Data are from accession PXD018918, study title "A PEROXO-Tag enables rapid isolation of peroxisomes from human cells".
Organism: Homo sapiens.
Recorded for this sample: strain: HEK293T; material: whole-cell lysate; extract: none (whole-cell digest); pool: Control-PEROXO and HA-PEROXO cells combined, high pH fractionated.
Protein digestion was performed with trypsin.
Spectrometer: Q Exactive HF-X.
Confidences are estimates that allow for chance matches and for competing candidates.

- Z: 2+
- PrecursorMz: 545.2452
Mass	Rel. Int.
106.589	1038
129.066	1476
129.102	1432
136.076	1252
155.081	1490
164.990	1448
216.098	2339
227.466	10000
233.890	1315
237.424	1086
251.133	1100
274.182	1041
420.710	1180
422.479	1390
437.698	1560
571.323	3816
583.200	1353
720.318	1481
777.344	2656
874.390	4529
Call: TNPGC(mmts)PAEVR
Assignment confidence: 0.99
Next best: none close
PTMs: methylthio (MMTS) blocking on C5
Calculated mass: 1088.4743 Da
Precursor error: +1.4 ppm
Intensity explained: 44%
Cleavages seen: 5 of 9
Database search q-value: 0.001
Protein: RNA polymerase-associated protein CTR9 homolog (CTR9, Q6PD62)
Observed mass: 1088.476 Da
Labelled peaks: y8 at 874.390 | y5 at 571.323 | y7 at 777.344 | b2 at 216.098 | y8(2+) at 437.698 | internal-PG at 155.081 | y6 at 720.318 | y2 at 274.182